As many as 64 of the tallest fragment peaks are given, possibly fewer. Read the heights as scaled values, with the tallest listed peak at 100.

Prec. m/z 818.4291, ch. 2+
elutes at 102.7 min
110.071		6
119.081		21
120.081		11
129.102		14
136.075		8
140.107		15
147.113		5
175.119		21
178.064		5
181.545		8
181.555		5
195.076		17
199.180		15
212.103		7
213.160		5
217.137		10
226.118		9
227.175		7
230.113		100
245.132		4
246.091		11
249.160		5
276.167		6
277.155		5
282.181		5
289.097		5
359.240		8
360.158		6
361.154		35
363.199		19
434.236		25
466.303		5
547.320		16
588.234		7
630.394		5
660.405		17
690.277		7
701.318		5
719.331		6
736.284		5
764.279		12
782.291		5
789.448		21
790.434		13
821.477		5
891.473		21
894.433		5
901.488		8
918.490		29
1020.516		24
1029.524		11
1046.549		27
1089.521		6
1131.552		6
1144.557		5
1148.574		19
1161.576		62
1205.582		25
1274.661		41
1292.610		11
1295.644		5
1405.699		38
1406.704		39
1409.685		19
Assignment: LLGGFQETC[+57.0215]SK[+56.0262]AIR 90%
Calculated monoisotopic mass: 1634.8450 Da; Explained intensity: 17%; Cleavages seen: 8 of 13; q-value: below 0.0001; From protein: Guanine nucleotide-binding protein-like 3 (GNL3, Q9BVP2); Position in protein: 243-256; Organism: Homo sapiens; Precursor neutral mass: 1634.844 Da
Peaks accounted for:
| m/z | ion |
|---|---|
| 120.081 | F immonium |
| 175.119 | y1 |
| 199.180 | a2 |
| 227.175 | b2 |
| 359.240 | y3 |
| 630.394 | y5 |
| 891.473 | y7 |
| 1020.516 | y8 |
| 1131.552 | y9-NH3 |
| 1148.574 | y9 |
| 1295.644 | y10 |
| 1409.685 | y12 |

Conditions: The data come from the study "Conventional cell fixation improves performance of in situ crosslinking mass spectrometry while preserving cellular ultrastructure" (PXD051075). The study's record names Escherichia coli and Homo sapiens. The study tests whether pre-fixing cells with 4% formaldehyde, optionally followed by Triton X-100 permeabilization, preserves cell structure and improves in situ protein labeling and crosslinking for crosslinking mass spectrometry. These runs are monovalent NHS-ester labeling experiments in A549 lung carcinoma cells, comparing live cells with formaldehyde-fixed and fixed plus permeabilized cells, to measure the percent of the proteome labeled. Sample conditions: strain: A549; material: cells; treatment: 4% formaldehyde fixation; dose: 1 mM labeling reagent; time: 30 min labeling; medium: Ham's F-12K with 10% FBS. Proteins were proteolysed with trypsin. Fragmentation by HCD; spectra measured on Orbitrap Eclipse.